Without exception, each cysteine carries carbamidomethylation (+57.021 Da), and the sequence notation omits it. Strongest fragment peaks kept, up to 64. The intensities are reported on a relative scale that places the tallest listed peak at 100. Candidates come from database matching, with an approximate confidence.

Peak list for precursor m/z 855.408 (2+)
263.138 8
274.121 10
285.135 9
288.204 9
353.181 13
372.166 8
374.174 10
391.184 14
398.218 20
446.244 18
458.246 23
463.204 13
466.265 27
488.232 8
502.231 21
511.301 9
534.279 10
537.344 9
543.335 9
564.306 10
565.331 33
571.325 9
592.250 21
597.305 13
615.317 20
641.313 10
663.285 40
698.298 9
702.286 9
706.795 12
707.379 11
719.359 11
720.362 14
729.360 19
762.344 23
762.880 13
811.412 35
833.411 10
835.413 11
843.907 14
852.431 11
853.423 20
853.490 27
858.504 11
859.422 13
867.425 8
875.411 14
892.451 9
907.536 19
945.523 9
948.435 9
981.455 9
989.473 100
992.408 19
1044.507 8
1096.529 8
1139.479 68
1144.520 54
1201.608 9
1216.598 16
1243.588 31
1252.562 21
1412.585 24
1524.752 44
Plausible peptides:
* IAICIFDDVAEQCR - 90%
Mods: only the fixed ones
Share of listed intensity explained: 26%
Bonds covered: 9 of 13
Observed mass: 1708.801 Da
Stretches of unproven order: I1-I3, Q12-R14
Peaks accounted for: 1139.479 y9; 663.285 y5; 1412.585 y11; 458.246 b4; 762.344 y6; 1252.562 y10; 592.250 y4; 992.408 y8; 463.204 y3; 706.795 y11²⁺; 833.411 b7; 948.435 b8; 698.298 y11-NH3²⁺; 571.325 b5
Probably co-isolated: SPPALVYDFSQLDEK/2 at m/z 854.92, with 353.181 b4; 391.184 y3; 466.265 b5; 565.331 b6; 719.359 y6; 1524.752 y13

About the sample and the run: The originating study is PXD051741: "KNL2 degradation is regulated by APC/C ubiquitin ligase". Source organism: Arabidopsis thaliana. Sample conditions: extract: IgG bead affinity purification, in-gel tryptic digest. Protein digestion was performed with trypsin. Instrument used: maXis.